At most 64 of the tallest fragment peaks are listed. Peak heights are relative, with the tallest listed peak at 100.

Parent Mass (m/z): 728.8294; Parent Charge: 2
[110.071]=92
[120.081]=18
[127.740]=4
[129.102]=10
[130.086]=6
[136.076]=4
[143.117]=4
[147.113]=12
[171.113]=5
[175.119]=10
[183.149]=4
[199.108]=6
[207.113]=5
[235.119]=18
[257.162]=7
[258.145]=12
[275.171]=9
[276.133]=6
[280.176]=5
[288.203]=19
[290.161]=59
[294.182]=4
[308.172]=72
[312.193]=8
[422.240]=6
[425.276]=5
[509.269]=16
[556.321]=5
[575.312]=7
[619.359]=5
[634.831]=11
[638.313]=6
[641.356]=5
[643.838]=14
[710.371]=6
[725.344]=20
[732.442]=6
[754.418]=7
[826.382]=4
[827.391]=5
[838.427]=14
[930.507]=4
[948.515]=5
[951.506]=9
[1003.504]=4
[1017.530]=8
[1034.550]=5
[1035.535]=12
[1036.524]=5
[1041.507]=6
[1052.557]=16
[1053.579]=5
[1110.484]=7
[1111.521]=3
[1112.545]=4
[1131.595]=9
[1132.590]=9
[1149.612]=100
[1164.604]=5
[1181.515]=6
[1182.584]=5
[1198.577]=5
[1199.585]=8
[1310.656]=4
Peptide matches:
- ERLAC[Carbamidomethyl]M[Oxidation]EEFQK | very low, 15%
- GAFASLSELHC[Carbamidomethyl]DK plus a sodium ion in place of a proton (+21.982 Da), site not determined | very low, 10%
More than one peptide fits the precursor and some of the fragments.
Precursor neutral mass: 1455.644 Da
Assignments for the leading candidate: 120.081 is imm(F); 129.102 is y_1-H2O; 130.086 is y_1-NH3; 147.113 is y_1; 257.162 is y_2-H2O; 258.145 is y_2-NH3; 275.171 is y_2; 422.240 is y_3

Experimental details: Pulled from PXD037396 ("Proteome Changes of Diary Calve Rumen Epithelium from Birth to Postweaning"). This one is from Bos taurus. Sample conditions: strain: Holstein; material: rumen epithelium. The protease used was trypsin. Setup: Q Exactive HF, HCD.